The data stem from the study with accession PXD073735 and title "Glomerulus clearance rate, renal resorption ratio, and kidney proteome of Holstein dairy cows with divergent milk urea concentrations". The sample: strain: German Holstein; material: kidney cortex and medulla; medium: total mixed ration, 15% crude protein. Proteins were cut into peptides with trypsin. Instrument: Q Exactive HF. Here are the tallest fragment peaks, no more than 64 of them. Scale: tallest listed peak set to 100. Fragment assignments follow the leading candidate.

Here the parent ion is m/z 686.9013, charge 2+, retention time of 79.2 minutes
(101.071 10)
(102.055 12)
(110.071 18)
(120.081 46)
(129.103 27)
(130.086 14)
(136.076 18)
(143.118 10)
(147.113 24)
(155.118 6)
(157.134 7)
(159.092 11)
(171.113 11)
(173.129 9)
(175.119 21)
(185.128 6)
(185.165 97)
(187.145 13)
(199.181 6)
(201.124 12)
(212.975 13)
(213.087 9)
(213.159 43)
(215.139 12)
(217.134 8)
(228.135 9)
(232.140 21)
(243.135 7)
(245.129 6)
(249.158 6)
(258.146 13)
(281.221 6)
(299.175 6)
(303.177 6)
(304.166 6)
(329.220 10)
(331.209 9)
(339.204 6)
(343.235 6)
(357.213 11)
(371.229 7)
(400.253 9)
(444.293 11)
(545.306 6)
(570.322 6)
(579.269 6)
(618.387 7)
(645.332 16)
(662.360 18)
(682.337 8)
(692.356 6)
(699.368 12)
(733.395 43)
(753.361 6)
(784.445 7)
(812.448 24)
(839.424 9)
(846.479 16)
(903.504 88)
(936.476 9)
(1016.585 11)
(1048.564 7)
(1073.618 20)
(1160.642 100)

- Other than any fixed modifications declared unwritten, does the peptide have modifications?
  Yes: dioxidation on W9.

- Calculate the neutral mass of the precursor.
  Mass (neutral) 1371.788 Da, computed as (m/z − 1.00728) × 2.

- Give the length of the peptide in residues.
  Length: 13 residues.

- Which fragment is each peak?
  - 143.12: int GL-28
- 157.13: int LA-28
- 159.09: immonium W
- 171.11: int GL
- 175.12: y1
- 185.13: int LA
- 185.17: a2
- 213.16: b2
- 228.14: int GLG
- 232.14: y2
- 258.15: int SGL
- 329.22: a4
- 331.21: y3
- 339.20: b4-18
- 357.21: b4
- 444.29: y4
- 645.33: y5-17
- 662.36: y5
- 733.40: y6
- 846.48: y7
- 903.50: y8
- 1016.59: y9
- 1073.62: y10
- 1160.64: y11

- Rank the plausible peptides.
  IVSGLGLAW[Dioxidation]IVGR (0.90)

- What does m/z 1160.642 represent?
  Identity of m/z 1160.642: y11 - the last 11 residues (SGLGLAWIVGR), charge 1+.

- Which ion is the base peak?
  m/z 1160.642: y11, the last 11 residues (SGLGLAWIVGR), charge 1+.

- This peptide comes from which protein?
  Glutathione S-transferase 3, mitochondrial (MGST3, Q3T100), residues 85 to 97.